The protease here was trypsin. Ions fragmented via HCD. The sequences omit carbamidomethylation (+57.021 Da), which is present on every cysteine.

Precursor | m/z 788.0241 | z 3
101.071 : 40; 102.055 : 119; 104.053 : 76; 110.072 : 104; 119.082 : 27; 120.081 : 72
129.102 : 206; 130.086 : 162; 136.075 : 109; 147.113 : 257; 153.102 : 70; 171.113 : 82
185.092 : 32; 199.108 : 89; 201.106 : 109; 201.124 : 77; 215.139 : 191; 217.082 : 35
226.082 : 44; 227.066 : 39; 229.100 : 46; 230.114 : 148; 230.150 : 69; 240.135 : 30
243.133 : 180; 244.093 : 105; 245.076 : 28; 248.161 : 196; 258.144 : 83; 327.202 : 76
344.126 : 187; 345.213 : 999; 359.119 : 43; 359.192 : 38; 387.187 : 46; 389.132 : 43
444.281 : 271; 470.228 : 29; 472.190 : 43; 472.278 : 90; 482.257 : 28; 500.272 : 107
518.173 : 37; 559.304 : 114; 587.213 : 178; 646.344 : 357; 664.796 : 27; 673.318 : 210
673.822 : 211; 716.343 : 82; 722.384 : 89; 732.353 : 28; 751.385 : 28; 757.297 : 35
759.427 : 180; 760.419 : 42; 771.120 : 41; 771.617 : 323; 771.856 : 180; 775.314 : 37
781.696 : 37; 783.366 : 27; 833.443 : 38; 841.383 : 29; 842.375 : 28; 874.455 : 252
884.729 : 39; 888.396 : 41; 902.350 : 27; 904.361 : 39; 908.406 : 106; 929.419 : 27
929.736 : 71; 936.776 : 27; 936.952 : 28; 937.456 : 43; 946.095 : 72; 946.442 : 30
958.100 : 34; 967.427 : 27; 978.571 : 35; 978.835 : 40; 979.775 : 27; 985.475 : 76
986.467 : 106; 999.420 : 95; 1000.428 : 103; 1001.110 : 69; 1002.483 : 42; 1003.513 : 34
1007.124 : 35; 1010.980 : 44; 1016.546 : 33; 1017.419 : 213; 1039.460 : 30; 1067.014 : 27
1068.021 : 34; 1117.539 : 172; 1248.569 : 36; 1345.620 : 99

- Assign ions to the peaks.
  y3+ 345.213
y6+ 646.344
y4+ 444.281
y1+ 147.113
y8+ 874.455
y12++ isotope 673.822
y12++ 673.318
y1-H2O+ 129.102
y2+ 248.161
a2+ 215.139
int PMD 344.126
b2+ 243.133
y7+ 759.427
int PMDQD 587.213
y10+ 1117.539
y1-NH3+ 130.086
immonium E 102.055
y5+ 559.304
int PM-CO 201.106
b5+ 500.272
int DQ 244.093
b10-H2O+ isotope 1000.428
y12+ 1345.620
b10-H2O+ 999.420
a5+ 472.278
int PT 199.108
int SGL 258.144
b7+ 716.343
int GL 171.113
int LS 201.124
y3-H2O+ 327.202
immonium M 104.053
y9-NH3+ 985.475
y2-H2O+ 230.150
int PM 229.100
b4+ 387.187
int DQD 359.119
int TN(+0.98)GD 389.132
b9+ 888.396
immonium Q 101.071
int DE-H2O 227.066
a4+ 359.192
y11+ 1248.569
int ES 217.082
int SGL-H2O 240.135
b5-H2O+ 482.257
int DE 245.076
y12-NH3++ 664.796

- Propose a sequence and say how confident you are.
  LESGLTN(+0.98)GDEPMDQDLSDVPTK 99%

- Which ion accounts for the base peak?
  m/z 345.213 is labelled y3+, which refers to the last 3 residues (PTK), charge 1+.

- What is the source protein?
  Cleavage and polyadenylation specificity factor subunit 2 (CPSF2, Q9P2I0), residues 500 to 521.

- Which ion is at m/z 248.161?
  The annotation at m/z 248.161 is y2+, which stands for the last 2 residues (TK), charge 1+.

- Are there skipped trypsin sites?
  No missed sites.